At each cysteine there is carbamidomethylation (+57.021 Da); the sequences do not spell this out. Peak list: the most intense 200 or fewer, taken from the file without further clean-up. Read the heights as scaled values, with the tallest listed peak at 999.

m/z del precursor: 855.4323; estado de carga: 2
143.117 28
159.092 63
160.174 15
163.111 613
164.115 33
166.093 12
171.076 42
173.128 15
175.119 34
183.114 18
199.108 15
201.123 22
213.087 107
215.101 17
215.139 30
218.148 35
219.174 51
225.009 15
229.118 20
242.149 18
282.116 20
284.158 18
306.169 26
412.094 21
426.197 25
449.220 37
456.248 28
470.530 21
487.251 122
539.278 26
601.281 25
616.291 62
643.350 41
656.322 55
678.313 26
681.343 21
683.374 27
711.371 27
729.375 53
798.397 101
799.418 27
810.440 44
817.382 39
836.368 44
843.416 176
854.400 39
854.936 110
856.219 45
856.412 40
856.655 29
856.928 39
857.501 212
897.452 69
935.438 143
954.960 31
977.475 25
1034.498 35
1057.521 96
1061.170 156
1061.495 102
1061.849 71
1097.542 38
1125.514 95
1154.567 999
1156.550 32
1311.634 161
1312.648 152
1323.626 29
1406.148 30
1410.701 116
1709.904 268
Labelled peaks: no assignments
Peptide: no reliable match

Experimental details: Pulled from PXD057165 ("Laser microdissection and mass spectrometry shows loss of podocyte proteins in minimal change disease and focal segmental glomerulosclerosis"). Source species: Homo sapiens. Observational proteomic study comparing podocyte proteins in laser-microdissected glomeruli from kidney biopsies of adults with minimal change disease and primary focal segmental glomerulosclerosis against membranous nephropathy (proteinuric control) and time-zero kidney transplant biopsies (nonproteinuric control). Each case was processed and analysed separately by label-free LC-MS/MS. Conditions of this sample: material: kidney glomeruli (laser-microdissected, FFPE biopsy); clinical group: primary focal segmental glomerulosclerosis. The digest was prepared with trypsin. Mass spectrometer: Q Exactive.